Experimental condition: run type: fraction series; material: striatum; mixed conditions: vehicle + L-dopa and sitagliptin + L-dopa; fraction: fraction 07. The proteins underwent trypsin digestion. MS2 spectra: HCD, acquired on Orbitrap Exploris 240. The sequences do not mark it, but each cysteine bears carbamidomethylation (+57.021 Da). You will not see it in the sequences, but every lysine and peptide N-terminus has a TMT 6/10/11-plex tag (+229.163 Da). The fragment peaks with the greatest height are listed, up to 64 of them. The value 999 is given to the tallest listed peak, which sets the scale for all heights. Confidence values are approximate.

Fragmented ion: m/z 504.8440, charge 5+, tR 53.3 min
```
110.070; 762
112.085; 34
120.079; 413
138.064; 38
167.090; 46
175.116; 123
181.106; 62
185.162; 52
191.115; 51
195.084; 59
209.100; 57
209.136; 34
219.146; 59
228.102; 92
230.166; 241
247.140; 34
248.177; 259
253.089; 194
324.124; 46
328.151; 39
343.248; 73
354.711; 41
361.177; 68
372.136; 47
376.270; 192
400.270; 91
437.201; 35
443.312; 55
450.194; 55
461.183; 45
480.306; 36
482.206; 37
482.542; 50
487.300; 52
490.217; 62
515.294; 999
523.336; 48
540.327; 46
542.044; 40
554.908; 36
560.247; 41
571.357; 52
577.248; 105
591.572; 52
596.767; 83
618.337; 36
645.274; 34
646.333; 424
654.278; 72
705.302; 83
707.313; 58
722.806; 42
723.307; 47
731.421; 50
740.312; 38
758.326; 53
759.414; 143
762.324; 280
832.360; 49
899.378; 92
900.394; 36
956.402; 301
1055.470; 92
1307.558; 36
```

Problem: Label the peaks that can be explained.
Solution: 175.116 y1; 361.177 y3; 490.217 y4; 577.248 y5; 705.302 y6; 762.324 y7; 899.378 y8; 450.194 y8++; 956.402 y9; 1055.470 y10; 596.767 y11++; 1307.558 y12; 654.278 y12++; 722.806 y13++; 482.206 y13+++; 758.326 y14++; 554.908 y15+++; 400.270 b2; 515.294 b3; 646.333 b4; 759.414 b5; 645.274 y12-H2O++; 487.300 a3; 618.337 a4; 731.421 a5; 167.090 int. GH-CO; 181.106 int. AH-CO; 195.084 int. GH; 209.100 int. AH; 219.146 int. VF-CO; 247.140 int. VF; 253.089 int. HD; 324.124 int. AHD; 461.183 int. AHDH; 110.070 H immonium; 112.085 R-NH3 immonium; 120.079 F immonium; 230.166 tag ion; 482.542 y13+++ 13C; 723.307 y13++ 13C

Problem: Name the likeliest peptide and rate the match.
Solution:
1. GLDMLVFAHDHVGHGQSEGER	very strong, 98%